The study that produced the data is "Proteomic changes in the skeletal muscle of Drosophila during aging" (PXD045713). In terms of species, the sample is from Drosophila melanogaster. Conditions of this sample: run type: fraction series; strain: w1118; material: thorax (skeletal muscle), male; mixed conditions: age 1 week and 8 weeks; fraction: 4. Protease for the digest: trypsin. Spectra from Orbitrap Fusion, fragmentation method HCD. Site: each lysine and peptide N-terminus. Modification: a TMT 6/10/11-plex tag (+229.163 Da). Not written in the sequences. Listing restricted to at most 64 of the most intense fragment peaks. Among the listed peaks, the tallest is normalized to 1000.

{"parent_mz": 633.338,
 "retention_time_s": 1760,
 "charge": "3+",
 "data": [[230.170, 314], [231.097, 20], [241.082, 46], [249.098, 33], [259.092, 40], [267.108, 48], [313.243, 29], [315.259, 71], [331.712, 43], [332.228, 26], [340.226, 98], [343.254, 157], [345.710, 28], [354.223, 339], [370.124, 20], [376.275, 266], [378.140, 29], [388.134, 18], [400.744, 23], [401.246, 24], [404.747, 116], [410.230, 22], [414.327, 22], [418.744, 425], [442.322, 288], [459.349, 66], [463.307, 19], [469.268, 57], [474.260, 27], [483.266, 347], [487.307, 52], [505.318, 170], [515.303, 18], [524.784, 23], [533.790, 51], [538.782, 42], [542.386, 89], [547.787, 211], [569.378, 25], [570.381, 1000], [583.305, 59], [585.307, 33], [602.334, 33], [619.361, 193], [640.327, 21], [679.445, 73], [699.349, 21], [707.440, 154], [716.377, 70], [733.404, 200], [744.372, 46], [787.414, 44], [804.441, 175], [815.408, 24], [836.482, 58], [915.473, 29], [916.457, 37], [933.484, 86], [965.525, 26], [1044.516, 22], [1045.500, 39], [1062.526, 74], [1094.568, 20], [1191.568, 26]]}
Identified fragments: 376.275 is y1 +K, 505.318 is y2 +E, 619.361 is y3 +N, 733.404 is y4 +N, 804.441 is y5 +A, 933.484 is y6 +E, 1062.526 is y7 +E, 1191.568 is y8 +E, 343.254 is b1 +I, 442.322 is b2 +V, 570.381 is b3 +Q, 707.440 is b4 +H, 354.223 is b4^2, 836.482 is b5 +E, 418.744 is b5^2, 965.525 is b6 +E, 483.266 is b6^2, 1094.568 is b7 +E, 547.787 is b7^2, 583.305 is b8^2 +A, 640.327 is b9^2 +N, 487.307 is y2-H2O, 602.334 is y3-NH3, 716.377 is y4-NH3, 787.414 is y5-NH3, 915.473 is y6-H2O, 916.457 is y6-NH3, 1044.516 is y7-H2O, 1045.500 is y7-NH3, 345.710 is b4-NH3^2, 410.230 is b5-NH3^2, 474.260 is b6-H2O^2, 538.782 is b7-H2O^2, 315.259 is a1, 414.327 is a2, 542.386 is a3, 679.445 is a4, 231.097 is int EE-CO, 241.082 is int EE-H2O, 249.098 is int HE-H2O, 259.092 is int EE, 267.108 is int HE, 370.124 is int EEE-H2O, 388.134 is int EEE, 230.170 is whole tag
First choice: IVQHEEEANNEK, probability 99%
Elemental formula: C75[13C]8H134N20[15N]2O28; Calculated mass: 1896.9947 Da; Cleavages seen: 11 of 11; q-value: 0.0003; Source protein: Solute carrier organic anion transporter family member (Oatp58Dc, Q9W269); Location: 774-785; Protein's organism: Drosophila melanogaster; Measured neutral mass: 1896.992 Da; Order not shown by the fragments: none